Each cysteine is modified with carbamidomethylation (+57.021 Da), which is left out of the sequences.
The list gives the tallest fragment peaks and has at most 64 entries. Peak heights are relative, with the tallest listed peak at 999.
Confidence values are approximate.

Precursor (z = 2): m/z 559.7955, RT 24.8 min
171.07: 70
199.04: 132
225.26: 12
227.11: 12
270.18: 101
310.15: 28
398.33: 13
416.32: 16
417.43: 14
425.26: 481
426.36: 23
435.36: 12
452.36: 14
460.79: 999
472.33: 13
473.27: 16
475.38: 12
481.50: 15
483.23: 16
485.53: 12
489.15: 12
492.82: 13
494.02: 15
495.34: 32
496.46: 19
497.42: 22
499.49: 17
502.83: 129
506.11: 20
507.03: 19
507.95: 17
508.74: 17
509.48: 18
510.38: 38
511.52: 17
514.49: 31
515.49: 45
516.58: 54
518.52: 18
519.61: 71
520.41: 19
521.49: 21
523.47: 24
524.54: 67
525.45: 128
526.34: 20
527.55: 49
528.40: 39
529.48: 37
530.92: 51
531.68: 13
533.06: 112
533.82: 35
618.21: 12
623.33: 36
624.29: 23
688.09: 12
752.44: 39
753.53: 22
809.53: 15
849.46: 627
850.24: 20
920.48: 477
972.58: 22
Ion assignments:
310.15: y2
495.34: y4
623.33: y5
752.44: y6
849.46: y7
425.26: y7++
920.48: y8
460.79: y8++
510.38: y9++
199.04: b2
270.18: b3
972.58: b9
171.07: a2
753.53: y6 M+1
Leading candidate: VVAPEQGQYK [99%]
Modified residues: none
Chemical formula: C50H79N13O16
Precursor mass error: -0.3 ppm
Backbone bonds with an ion: 8 of 9
Measured neutral mass: 1117.576 Da
Order taken from the database: G7-Q8

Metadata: Proteins were digested with trypsin. Fragment m/z values are accurate only to about 0.5.